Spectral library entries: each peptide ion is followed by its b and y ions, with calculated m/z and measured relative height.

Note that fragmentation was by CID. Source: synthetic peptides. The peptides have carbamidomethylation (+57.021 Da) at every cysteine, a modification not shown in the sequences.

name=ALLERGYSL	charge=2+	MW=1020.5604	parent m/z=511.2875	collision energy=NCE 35
#mass Relative ion
837.446 100 y7
803.441 86 b7
419.227 80 y7++
890.473 75 b8
445.740 72 b8++
724.362 48 y6
219.134 46 y2
185.128 28 b2
583.356 17 b5
595.320 14 y5
298.164 10 y5++
298.213 10 b3
475.769 10 y8++
427.255 6 b4
640.378 5 b6
439.219 4 y4
382.197 3 y3
402.224 2 b7++
950.531 1 y8
362.685 1 y6++
292.182 1 b5++
320.692 1 b6++

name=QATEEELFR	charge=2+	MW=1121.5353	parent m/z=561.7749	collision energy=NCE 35
#mass Relative ion
322.187 100 y2
693.357 95 y5
435.271 77 y3
923.447 50 y7
462.227 49 y7++
822.399 28 y6
175.119 17 y1
200.103 9 b2
411.703 7 y6++
801.362 4 b7
948.431 4 b8
994.484 4 y8
430.193 3 b4
688.278 2 b6
301.151 2 b3
497.746 2 y8++
564.314 1 y4
347.182 1 y5++

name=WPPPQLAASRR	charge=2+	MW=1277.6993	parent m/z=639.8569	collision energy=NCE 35
#mass Relative ion
498.291 100 y9++
546.817 82 y10++
995.574 49 y9
489.289 32 y4
1104.595 28 b10
898.522 24 y8
381.192 13 b3
284.139 12 b2
861.462 11 b8
449.764 11 y8++
606.303 10 b5
552.801 10 b10++
560.326 8 y5
478.245 5 b4
673.410 5 y6
801.469 4 y7
790.425 3 b7
418.252 3 y3
948.494 3 b9
401.238 3 y7++
719.388 2 b6
331.220 2 y2
1092.627 2 y10
337.209 1 y6++

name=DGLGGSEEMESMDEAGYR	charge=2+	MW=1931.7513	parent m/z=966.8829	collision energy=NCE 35
#mass Relative ion
928.383 100 y8
1188.466 57 y10
1057.426 54 y9
710.310 48 y6
841.351 33 y7
1317.509 33 y11
824.317 32 y15++
745.300 31 b8
909.369 30 y17++
1005.383 30 b10
395.204 26 y3
466.241 26 y4
876.340 24 b9
595.283 19 y5
1446.551 19 y12
1538.562 14 b15
1092.415 12 b11
1338.482 12 b13
1467.525 12 b14
1590.605 11 y14
1647.626 10 y15
880.859 9 y16++
1223.455 9 b12
1533.583 8 y13
1758.647 8 b17
795.806 5 y14++
616.257 5 b7
400.183 4 b5
767.295 3 y13++
338.182 3 y2
529.216 3 y9++
594.737 2 y10++
1595.584 2 b16
487.215 2 b6
659.258 1 y11++
343.161 1 b4
723.779 1 y12++
286.140 1 b3

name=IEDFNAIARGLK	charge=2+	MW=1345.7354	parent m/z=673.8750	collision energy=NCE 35
#mass Relative ion
552.812 100 y10++
495.298 77 y9++
544.280 66 b10++
544.357 66 y5
657.441 40 y6
842.521 39 y8
1200.637 37 b11
728.478 34 y7
1104.616 31 y10
617.333 26 y11++
1087.553 23 b10
989.589 20 y9
358.161 17 b3
1030.532 13 b9
473.319 13 y4
243.134 8 b2
690.309 8 b6
317.218 8 y3
619.272 4 b5
421.764 4 y8++
803.393 3 b7
1233.659 3 y11
515.769 3 b9++
505.229 3 b4
260.197 2 y2
874.430 1 b8
364.742 1 y7++
329.224 1 y6++

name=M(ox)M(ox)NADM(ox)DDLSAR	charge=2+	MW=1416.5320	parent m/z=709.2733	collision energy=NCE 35
#mass Relative ion
938.388 100 y8
1123.468 78 y10
676.326 75 y6
333.188 56 y3
595.185 53 b5
1009.425 47 y9
823.361 43 y7
446.272 39 y4
480.158 35 b4
561.299 30 y5
635.756 22 y11++
972.274 22 b8
295.078 21 b2
1085.358 19 b9
409.121 16 b3
857.247 15 b7
246.156 14 y2
562.238 10 y10++
1243.428 9 b11
1172.390 9 b10
742.220 6 b6
1270.504 6 y11
412.184 3 y7++

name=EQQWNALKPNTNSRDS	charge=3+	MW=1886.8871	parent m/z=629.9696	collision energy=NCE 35
#mass Relative ion
509.749 100 y9++
658.831 98 y12++
601.810 84 y11++
445.702 82 y8++
566.291 80 y10++
751.871 71 y13++
815.900 65 y14++
890.396 58 y8
578.253 31 y5
870.410 12 b7
572.246 8 b4
679.301 8 y6
464.210 7 y4
548.283 7 b9++
605.304 6 b10++
686.289 5 b5
499.756 5 b8++
757.326 5 b6
998.505 4 b8
793.344 4 y7
258.108 4 b2
756.365 4 b13++
340.154 4 y6++
386.167 4 b3
377.178 3 y3
397.175 2 y7++
834.416 2 b14++
1018.491 1 y9
1131.575 1 y10
221.077 1 y2
189.093 1 y3++
1209.601 1 b10

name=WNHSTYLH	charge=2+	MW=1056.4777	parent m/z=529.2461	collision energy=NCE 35
#mass Relative ion
757.363 100 y6
379.185 89 y6++
902.416 58 b7
620.304 52 y5
438.188 25 b3
436.206 22 y7++
156.077 22 y1
301.130 20 b2
789.331 11 b6
269.161 10 y2
432.224 8 y3
871.406 7 y7
451.711 3 b7++
626.268 3 b5
533.272 2 y4
395.169 1 b6++
267.140 1 y4++
313.638 1 b5++
525.220 1 b4
263.114 1 b4++

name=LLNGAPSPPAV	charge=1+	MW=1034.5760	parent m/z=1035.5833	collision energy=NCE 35
#mass Relative ion
383.229 100 y4
567.314 99 y6
918.504 23 b10
809.415 10 y9
653.362 8 b7
695.372 6 y8
638.351 5 y7
469.277 3 b5
566.330 2 b6
470.261 2 y5
750.414 1 b8
847.467 1 b9
922.499 1 y10
341.218 1 b3
398.240 1 b4

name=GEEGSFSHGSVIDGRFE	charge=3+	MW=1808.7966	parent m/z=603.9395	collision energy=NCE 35
#mass Relative ion
812.374 100 y15++
623.278 68 y5
747.852 60 y14++
736.362 37 y6
368.685 29 y6++
508.251 28 y4
537.728 27 b11++
651.784 20 b13++
1074.449 20 b11
594.270 17 b12++
719.341 14 y13++
675.826 8 y12++
831.879 7 b16++
758.345 7 b15++
488.194 6 b10++
187.071 6 b2
831.327 6 b8
316.114 5 b3
835.431 5 y7
975.380 5 b10
418.219 4 y7++
558.775 3 y10++
460.167 2 b5
680.294 2 b14++
312.143 2 y5++
490.246 2 y9++
694.268 2 b7
373.135 2 b4
979.484 2 y9
451.230 2 y3
226.119 1 y3++
888.348 1 b9
295.129 1 y2
444.678 1 b9++
922.463 1 y8
461.735 1 y8++
416.167 1 b8++
607.236 1 b6
1187.533 1 b12
1116.543 1 y10
602.291 1 y11++
1203.575 1 y11
1302.560 1 b13

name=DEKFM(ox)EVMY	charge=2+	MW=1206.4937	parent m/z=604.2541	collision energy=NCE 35
#mass Relative ion
895.387 100 b7
1026.427 92 b8
513.717 87 b8++
313.122 52 y2
448.197 33 b7++
182.081 18 y1
796.318 16 b6
667.276 16 b5
541.233 11 y4
963.431 10 y7
482.219 10 y7++
835.336 8 y6
412.190 6 y3
373.172 5 b3
520.240 5 b4
245.077 5 b2
688.268 4 y5
398.663 2 b6++
546.741 1 y8++
334.141 1 b5++

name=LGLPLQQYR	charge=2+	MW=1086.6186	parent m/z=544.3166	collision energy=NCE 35
#mass Relative ion
402.722 100 y6++
804.436 94 y6
459.264 32 y7++
284.197 12 b3
594.299 11 y4
466.241 8 y3
338.182 5 y2
707.383 4 y5
494.334 4 b5
750.451 3 b7
622.392 3 b6
913.514 3 b8
974.542 2 y8
381.250 2 b4
171.113 2 b2
917.520 1 y7
175.119 1 y1
354.195 1 y5++
297.653 1 y4++